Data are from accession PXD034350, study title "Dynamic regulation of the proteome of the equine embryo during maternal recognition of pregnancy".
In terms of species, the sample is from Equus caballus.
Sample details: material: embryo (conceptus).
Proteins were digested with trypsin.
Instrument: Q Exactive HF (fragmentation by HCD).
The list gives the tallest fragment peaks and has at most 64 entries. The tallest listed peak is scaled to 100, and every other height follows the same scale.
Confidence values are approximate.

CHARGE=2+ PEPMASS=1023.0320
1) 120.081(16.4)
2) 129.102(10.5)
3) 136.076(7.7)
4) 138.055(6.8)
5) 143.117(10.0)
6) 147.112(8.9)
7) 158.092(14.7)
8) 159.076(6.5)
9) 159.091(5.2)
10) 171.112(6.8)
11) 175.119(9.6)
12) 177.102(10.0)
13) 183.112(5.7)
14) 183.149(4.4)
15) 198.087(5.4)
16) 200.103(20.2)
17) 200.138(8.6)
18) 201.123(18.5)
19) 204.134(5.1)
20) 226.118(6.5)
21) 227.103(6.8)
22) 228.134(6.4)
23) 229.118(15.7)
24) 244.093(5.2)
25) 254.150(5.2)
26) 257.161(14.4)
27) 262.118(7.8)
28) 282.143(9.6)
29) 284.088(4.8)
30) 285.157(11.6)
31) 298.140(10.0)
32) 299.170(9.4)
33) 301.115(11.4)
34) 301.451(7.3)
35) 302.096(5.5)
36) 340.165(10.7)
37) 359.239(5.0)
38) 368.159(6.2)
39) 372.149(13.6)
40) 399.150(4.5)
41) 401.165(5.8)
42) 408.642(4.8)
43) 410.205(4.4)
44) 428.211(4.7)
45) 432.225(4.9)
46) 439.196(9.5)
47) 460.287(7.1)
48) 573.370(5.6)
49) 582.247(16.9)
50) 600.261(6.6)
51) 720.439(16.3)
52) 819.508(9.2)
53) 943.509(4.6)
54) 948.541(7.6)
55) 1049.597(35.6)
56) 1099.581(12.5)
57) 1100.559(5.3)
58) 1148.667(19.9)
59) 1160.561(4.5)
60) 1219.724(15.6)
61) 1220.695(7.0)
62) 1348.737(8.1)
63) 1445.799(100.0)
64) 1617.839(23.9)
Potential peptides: {"EVAQD[Carbamidomethyl]PEAVTEVFLTALR": 0.90}
Calculated monoisotopic mass: 2044.0477 Da
Precursor mass error: +0.9 ppm
Bonds covered: 13 of 17
Organism: Equus caballus
Residues whose order the peaks leave open: E1-V2, A3-Q4, E7-A8, A16-L17
Peak annotations: 120.081 imm. F, 143.117 int VA-CO, 158.092 y1-NH3, 171.112 int VA, 175.119 y1, 200.103 int AQ, 201.123 a2, 227.103 int PE, 229.118 b2, 282.143 b3-H2O, 298.140 int PEA, 299.170 int VAQ, 301.115 int QD[Carbamidomethyl], 359.239 y3, 372.149 int AQD[Carbamidomethyl], 399.150 int D[Carbamidomethyl]PE, 410.205 b4-H2O, 428.211 b4, 460.287 y4, 573.370 y5, 582.247 b5-H2O, 600.261 b5, 720.439 y6, 819.508 y7, 948.541 y8, 1049.597 y9, 1148.667 y10, 1348.737 y12, 1445.799 y13, 1617.839 y14